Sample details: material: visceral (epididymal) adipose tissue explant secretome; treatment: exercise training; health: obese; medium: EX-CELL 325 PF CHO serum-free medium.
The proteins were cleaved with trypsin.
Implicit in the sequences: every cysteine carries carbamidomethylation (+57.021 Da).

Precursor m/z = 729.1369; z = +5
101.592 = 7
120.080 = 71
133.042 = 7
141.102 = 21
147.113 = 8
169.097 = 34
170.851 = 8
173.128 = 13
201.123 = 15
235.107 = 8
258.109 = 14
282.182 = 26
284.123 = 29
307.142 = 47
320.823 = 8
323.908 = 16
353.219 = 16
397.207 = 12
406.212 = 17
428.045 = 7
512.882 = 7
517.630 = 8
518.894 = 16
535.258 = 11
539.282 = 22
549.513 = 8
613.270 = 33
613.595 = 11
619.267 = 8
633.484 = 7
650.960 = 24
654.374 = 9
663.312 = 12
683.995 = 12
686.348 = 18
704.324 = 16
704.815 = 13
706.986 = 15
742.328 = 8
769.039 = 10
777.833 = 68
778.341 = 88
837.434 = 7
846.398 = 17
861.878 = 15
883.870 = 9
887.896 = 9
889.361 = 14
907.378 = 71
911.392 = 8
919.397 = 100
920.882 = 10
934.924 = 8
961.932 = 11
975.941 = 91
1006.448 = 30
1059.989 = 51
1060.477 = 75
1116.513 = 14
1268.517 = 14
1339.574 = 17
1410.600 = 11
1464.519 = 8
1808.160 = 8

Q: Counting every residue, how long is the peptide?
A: Residue count: 32.

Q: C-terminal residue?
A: The residue is lysine (K).

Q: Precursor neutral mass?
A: The expression (m/z − 1.00728) × 5 evaluates to 3640.648 Da.

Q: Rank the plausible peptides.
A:
1. KAHCLSEVEHDTM[+15.9949]PADLPAIAADFVEDQEVCK - 99%

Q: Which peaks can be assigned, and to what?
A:
* 120.080 = F immonium
* 133.042 = C(cam) immonium
* 141.102 = internal PA-CO
* 147.113 = y1
* 169.097 = internal PA
* 173.128 = internal LS-CO
* 201.123 = internal LS
* 258.109 = internal QE
* 282.182 = internal LPA
* 284.123 = internal PAD
* 307.142 = y2
* 353.219 = internal PAIA
* 397.207 = internal PADL
* 406.212 = y3
* 518.894 = b13(3+)
* 535.258 = y4
* 539.282 = internal PAIAAD
* 613.270 = b16(3+)
* 650.960 = b17(3+)
* 663.312 = y5
* 704.324 = b12(2+)
* 706.986 = b19(3+)
* 777.833 = b13(2+)
* 778.341 = y6
* 846.398 = y15(2+)
* 861.878 = b15(2+)
* 889.361 = y7-H2O
* 907.378 = y7
* 919.397 = b16(2+)
* 975.941 = b17(2+)
* 1006.448 = y8
* 1059.989 = b19(2+)
* 1116.513 = b20(2+)
* 1339.574 = y11
* 1410.600 = y12

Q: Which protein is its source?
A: Albumin (Alb, P07724), residues 310 to 341.